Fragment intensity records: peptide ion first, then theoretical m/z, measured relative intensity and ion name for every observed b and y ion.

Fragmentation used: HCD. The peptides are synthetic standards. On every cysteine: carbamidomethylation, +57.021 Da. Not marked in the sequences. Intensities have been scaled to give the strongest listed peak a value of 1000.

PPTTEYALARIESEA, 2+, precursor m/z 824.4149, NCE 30
m/z:195.113; int:160; annotation:b_2
m/z:219.098; int:60; annotation:y_2
m/z:296.160; int:260; annotation:b_3
m/z:306.130; int:110; annotation:y_3
m/z:397.208; int:190; annotation:b_4
m/z:435.172; int:40; annotation:y_4
m/z:526.251; int:370; annotation:b_5
m/z:548.256; int:50; annotation:y_5
m/z:550.790; int:190; annotation:b_10++
m/z:607.332; int:70; annotation:b_11++
m/z:671.854; int:570; annotation:b_12++
m/z:689.314; int:170; annotation:b_6
m/z:704.357; int:250; annotation:y_6
m/z:715.370; int:150; annotation:b_13++
m/z:760.351; int:180; annotation:b_7
m/z:775.394; int:490; annotation:y_7
m/z:775.888; int:1000; annotation:y_14++
m/z:779.891; int:750; annotation:b_14++
m/z:873.435; int:150; annotation:b_8
m/z:888.479; int:510; annotation:y_8
m/z:944.472; int:90; annotation:b_9
m/z:959.516; int:700; annotation:y_9
m/z:1100.573; int:50; annotation:b_10
m/z:1122.579; int:760; annotation:y_10
m/z:1251.622; int:330; annotation:y_11
m/z:1342.700; int:40; annotation:b_12
m/z:1352.669; int:460; annotation:y_12
m/z:1453.717; int:500; annotation:y_13
m/z:1550.770; int:430; annotation:y_14

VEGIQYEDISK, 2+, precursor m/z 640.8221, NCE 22
m/z:147.113; int:40; annotation:y_1
m/z:229.118; int:870; annotation:b_2
m/z:234.145; int:140; annotation:y_2
m/z:286.140; int:340; annotation:b_3
m/z:347.229; int:60; annotation:y_3
m/z:399.224; int:310; annotation:b_4
m/z:441.714; int:80; annotation:y_7++
m/z:462.256; int:90; annotation:y_4
m/z:498.256; int:30; annotation:y_8++
m/z:526.767; int:70; annotation:y_9++
m/z:527.282; int:160; annotation:b_5
m/z:591.298; int:380; annotation:y_5
m/z:690.346; int:50; annotation:b_6
m/z:754.362; int:460; annotation:y_6
m/z:819.388; int:40; annotation:b_7
m/z:882.420; int:770; annotation:y_7
m/z:934.415; int:30; annotation:b_8
m/z:995.504; int:80; annotation:y_8
m/z:1047.499; int:40; annotation:b_9
m/z:1052.526; int:1000; annotation:y_9
m/z:1134.531; int:10; annotation:b_10
m/z:1181.568; int:80; annotation:y_10

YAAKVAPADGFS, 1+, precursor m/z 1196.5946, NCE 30
m/z:235.108; int:210; annotation:b_2
m/z:306.145; int:180; annotation:b_3
m/z:434.240; int:290; annotation:b_4
m/z:496.204; int:10; annotation:y_5
m/z:533.308; int:670; annotation:b_5
m/z:593.257; int:830; annotation:y_6
m/z:604.345; int:1000; annotation:b_6
m/z:664.294; int:450; annotation:y_7
m/z:701.398; int:50; annotation:b_7
m/z:763.362; int:20; annotation:y_8
m/z:772.435; int:60; annotation:b_8
m/z:887.462; int:160; annotation:b_9
m/z:891.457; int:90; annotation:y_9
m/z:944.484; int:30; annotation:b_10
m/z:962.494; int:70; annotation:y_10
m/z:1091.552; int:110; annotation:b_11

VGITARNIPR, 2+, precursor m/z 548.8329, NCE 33
m/z:157.097; int:80; annotation:b_2
m/z:175.119; int:1000; annotation:y_1
m/z:270.181; int:133; annotation:b_3
m/z:272.172; int:493; annotation:y_2
m/z:363.722; int:133; annotation:y_6++
m/z:371.229; int:107; annotation:b_4
m/z:385.256; int:120; annotation:y_3
m/z:414.246; int:133; annotation:y_7++
m/z:442.266; int:227; annotation:b_5
m/z:470.788; int:147; annotation:y_8++
m/z:499.299; int:520; annotation:y_4
m/z:598.367; int:173; annotation:b_6
m/z:712.410; int:333; annotation:b_7
m/z:825.494; int:827; annotation:b_8
m/z:922.547; int:253; annotation:b_9
m/z:940.569; int:400; annotation:y_8

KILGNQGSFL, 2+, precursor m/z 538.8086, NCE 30
m/z:132.102; int:1000; annotation:y_1
m/z:242.186; int:433; annotation:b_2
m/z:279.170; int:946; annotation:y_2
m/z:355.270; int:81; annotation:b_3
m/z:526.335; int:108; annotation:b_5
m/z:551.282; int:54; annotation:y_5
m/z:654.393; int:135; annotation:b_6
m/z:711.415; int:135; annotation:b_7
m/z:722.347; int:54; annotation:y_7
m/z:798.447; int:676; annotation:b_8
m/z:835.431; int:351; annotation:y_8
m/z:945.515; int:595; annotation:b_9

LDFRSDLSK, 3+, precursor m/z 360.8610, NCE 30
m/z:147.113; int:710; annotation:y_1
m/z:229.118; int:90; annotation:b_2
m/z:234.145; int:620; annotation:y_2
m/z:347.229; int:310; annotation:y_3
m/z:426.732; int:1000; annotation:y_7++
m/z:462.256; int:20; annotation:y_4
m/z:484.246; int:800; annotation:y_8++
m/z:549.288; int:130; annotation:y_5
m/z:619.320; int:250; annotation:b_5
m/z:705.389; int:30; annotation:y_6
m/z:734.347; int:380; annotation:b_6

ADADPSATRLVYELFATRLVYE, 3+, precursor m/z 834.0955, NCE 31
m/z:148.060; int:253; annotation:y_1
m/z:187.071; int:529; annotation:b_2
m/z:258.108; int:241; annotation:b_3
m/z:311.124; int:1000; annotation:y_2
m/z:373.135; int:391; annotation:b_4
m/z:410.192; int:23; annotation:y_3
m/z:443.207; int:34; annotation:b_9++
m/z:470.188; int:23; annotation:b_5
m/z:499.749; int:57; annotation:b_10++
m/z:549.283; int:69; annotation:b_11++
m/z:557.220; int:11; annotation:b_6
m/z:628.257; int:11; annotation:b_7
m/z:630.815; int:46; annotation:b_12++
m/z:679.377; int:80; annotation:y_5
m/z:695.336; int:115; annotation:b_13++
m/z:751.878; int:23; annotation:b_14++
m/z:780.425; int:241; annotation:y_6
m/z:825.412; int:11; annotation:b_15++
m/z:851.462; int:448; annotation:y_7
m/z:885.406; int:23; annotation:b_9
m/z:937.015; int:46; annotation:y_15++
m/z:972.533; int:46; annotation:y_16++
m/z:989.505; int:161; annotation:b_18++
m/z:998.531; int:517; annotation:y_8
m/z:1016.049; int:92; annotation:y_17++
m/z:1046.047; int:184; annotation:b_19++
m/z:1064.575; int:965; annotation:y_18++
m/z:1095.581; int:586; annotation:b_20++
m/z:1097.559; int:126; annotation:b_11
m/z:1111.615; int:149; annotation:y_9
m/z:1122.089; int:92; annotation:y_19++
m/z:1157.608; int:69; annotation:y_20++
m/z:1177.113; int:69; annotation:b_21++
m/z:1240.657; int:57; annotation:y_10
m/z:1260.622; int:34; annotation:b_12
m/z:1389.664; int:80; annotation:b_13
m/z:1403.721; int:69; annotation:y_11
m/z:1502.749; int:23; annotation:b_14

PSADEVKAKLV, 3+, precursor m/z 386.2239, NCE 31
m/z:185.092; int:290; annotation:b_2
m/z:256.129; int:160; annotation:b_3
m/z:279.702; int:170; annotation:y_5++
m/z:329.237; int:250; annotation:y_6++
m/z:359.265; int:210; annotation:y_3
m/z:364.185; int:20; annotation:b_7++
m/z:371.156; int:680; annotation:b_4
m/z:393.758; int:80; annotation:y_7++
m/z:399.703; int:270; annotation:b_8++
m/z:430.302; int:910; annotation:y_4
m/z:451.271; int:480; annotation:y_8++
m/z:486.790; int:400; annotation:y_9++
m/z:500.199; int:650; annotation:b_5
m/z:530.306; int:1000; annotation:y_10++
m/z:558.397; int:730; annotation:y_5
m/z:599.267; int:240; annotation:b_6
m/z:657.466; int:250; annotation:y_6
m/z:727.362; int:140; annotation:b_7
m/z:786.508; int:170; annotation:y_7
m/z:798.399; int:100; annotation:b_8
m/z:901.535; int:360; annotation:y_8
m/z:972.572; int:20; annotation:y_9

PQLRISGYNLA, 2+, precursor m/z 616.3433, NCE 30
m/z:203.139; int:260; annotation:y_2
m/z:226.119; int:30; annotation:b_2
m/z:317.182; int:50; annotation:y_3
m/z:458.256; int:90; annotation:b_8++
m/z:495.304; int:110; annotation:b_4
m/z:515.277; int:700; annotation:b_9++
m/z:571.819; int:300; annotation:b_10++
m/z:695.420; int:150; annotation:b_6
m/z:752.441; int:120; annotation:b_7
m/z:893.484; int:20; annotation:y_8
m/z:915.505; int:360; annotation:b_8
m/z:1029.548; int:1000; annotation:b_9

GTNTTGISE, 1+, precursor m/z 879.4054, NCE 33
m/z:148.060; int:98; annotation:y_1
m/z:159.076; int:228; annotation:b_2
m/z:235.092; int:1000; annotation:y_2
m/z:273.119; int:413; annotation:b_3
m/z:374.167; int:750; annotation:b_4
m/z:475.215; int:261; annotation:b_5
m/z:506.246; int:315; annotation:y_5
m/z:532.236; int:522; annotation:b_6
m/z:645.320; int:370; annotation:b_7

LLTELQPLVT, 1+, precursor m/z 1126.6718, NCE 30
m/z:219.134; int:160; annotation:y_2
m/z:227.175; int:330; annotation:b_2
m/z:328.223; int:250; annotation:b_3
m/z:332.218; int:30; annotation:y_3
m/z:429.271; int:990; annotation:y_4
m/z:457.266; int:1000; annotation:b_4
m/z:557.329; int:220; annotation:y_5
m/z:570.350; int:480; annotation:b_5
m/z:670.413; int:110; annotation:y_6
m/z:698.408; int:420; annotation:b_6
m/z:795.461; int:110; annotation:b_7
m/z:908.545; int:90; annotation:b_8
m/z:1007.614; int:80; annotation:b_9

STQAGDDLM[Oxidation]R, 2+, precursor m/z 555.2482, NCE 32
m/z:175.119; int:140; annotation:y_1
m/z:189.087; int:250; annotation:b_2
m/z:317.146; int:200; annotation:b_3
m/z:322.154; int:120; annotation:y_2
m/z:333.150; int:20; annotation:y_5++
m/z:361.661; int:50; annotation:y_6++
m/z:388.183; int:150; annotation:b_4
m/z:397.179; int:20; annotation:y_7++
m/z:435.238; int:210; annotation:y_3
m/z:461.208; int:70; annotation:y_8++
m/z:511.732; int:20; annotation:y_9++
m/z:550.265; int:290; annotation:y_4
m/z:665.292; int:150; annotation:y_5
m/z:722.314; int:980; annotation:y_6
m/z:793.351; int:1000; annotation:y_7
m/z:921.409; int:250; annotation:y_8